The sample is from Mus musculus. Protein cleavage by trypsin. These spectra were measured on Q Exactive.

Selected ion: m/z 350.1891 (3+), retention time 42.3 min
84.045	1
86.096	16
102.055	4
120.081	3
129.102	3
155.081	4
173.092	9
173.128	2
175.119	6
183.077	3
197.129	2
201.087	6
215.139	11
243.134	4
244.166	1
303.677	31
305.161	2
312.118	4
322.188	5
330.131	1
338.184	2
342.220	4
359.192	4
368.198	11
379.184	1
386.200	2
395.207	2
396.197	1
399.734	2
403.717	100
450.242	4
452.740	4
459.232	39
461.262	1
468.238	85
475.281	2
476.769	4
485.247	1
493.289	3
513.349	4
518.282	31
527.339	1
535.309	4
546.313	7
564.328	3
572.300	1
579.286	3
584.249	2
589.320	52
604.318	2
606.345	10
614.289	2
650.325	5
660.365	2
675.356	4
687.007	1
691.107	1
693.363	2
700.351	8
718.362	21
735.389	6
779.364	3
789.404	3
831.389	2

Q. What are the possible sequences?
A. LEAEAGRFR (prob. 0.99)

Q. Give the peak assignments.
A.
84.045: imm. E-H2O
86.096: imm. L/I
102.055: imm. E
120.081: imm. F
173.092: int(EA-CO)
175.119: y1
183.077: int(EA-H2O)
201.087: int(EA)
215.139: a2
243.134: b2
303.677: y5^2+
305.161: y2-NH3
312.118: int(EAE-H2O)
322.188: y2
330.131: int(EAE)
359.192: y6-H2O^2+
368.198: y6^2+
395.207: y7-NH3^2+
403.717: y7^2+
459.232: y8-H2O^2+
461.262: y3-NH3
468.238: y8^2+
518.282: y4-NH3
535.309: y4
589.320: y5-NH3
606.345: y5
718.362: y6-NH3
735.389: y6
789.404: y7-NH3

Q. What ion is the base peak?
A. Peak m/z 403.717 -> y7^2+: the last 7 residues (AEAGRFR), charge 2+.

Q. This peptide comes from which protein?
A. Plectin (Plec, Q9QXS1), residues 1934 to 1942.